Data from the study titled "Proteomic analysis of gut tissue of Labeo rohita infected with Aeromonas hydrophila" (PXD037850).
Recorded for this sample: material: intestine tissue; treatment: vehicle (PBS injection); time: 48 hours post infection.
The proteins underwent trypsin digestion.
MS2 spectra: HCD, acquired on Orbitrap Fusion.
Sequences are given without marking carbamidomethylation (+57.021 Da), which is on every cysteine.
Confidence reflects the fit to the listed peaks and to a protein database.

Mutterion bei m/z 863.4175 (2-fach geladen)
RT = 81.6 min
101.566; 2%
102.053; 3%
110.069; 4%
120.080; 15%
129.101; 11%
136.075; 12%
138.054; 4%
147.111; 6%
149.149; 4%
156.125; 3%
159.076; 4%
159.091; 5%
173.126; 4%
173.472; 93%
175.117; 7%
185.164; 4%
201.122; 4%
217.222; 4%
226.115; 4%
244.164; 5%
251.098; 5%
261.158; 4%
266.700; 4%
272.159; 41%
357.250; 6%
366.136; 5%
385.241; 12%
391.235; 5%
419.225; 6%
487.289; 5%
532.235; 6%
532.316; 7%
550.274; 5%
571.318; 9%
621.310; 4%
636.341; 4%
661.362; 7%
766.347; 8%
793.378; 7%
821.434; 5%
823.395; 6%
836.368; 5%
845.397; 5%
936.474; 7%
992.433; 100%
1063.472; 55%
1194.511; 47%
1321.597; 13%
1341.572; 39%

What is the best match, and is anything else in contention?
TGLLFMAPENGEGFSR (prob. 99%)

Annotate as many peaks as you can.
992.433 [y9]; 1063.472 [y10]; 1194.511 [y11]; 272.159 [b3]; 1341.572 [y12]; 120.080 [Imm-F]; 385.241 [b4]; 766.347 [y7]; 175.117 [y1]; 532.316 [b5]; 357.250 [a4]; 532.235 [y10++]; 244.164 [a3]; 261.158 [int LF]; 159.076 [b2]; 102.053 [Imm-E]

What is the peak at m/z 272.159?
The peak at m/z 272.159 belongs to b3, i.e. the first 3 residues (TGL), charge 1+.

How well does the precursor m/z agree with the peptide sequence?
+0.7 ppm, based on a calculated m/z of 863.4169.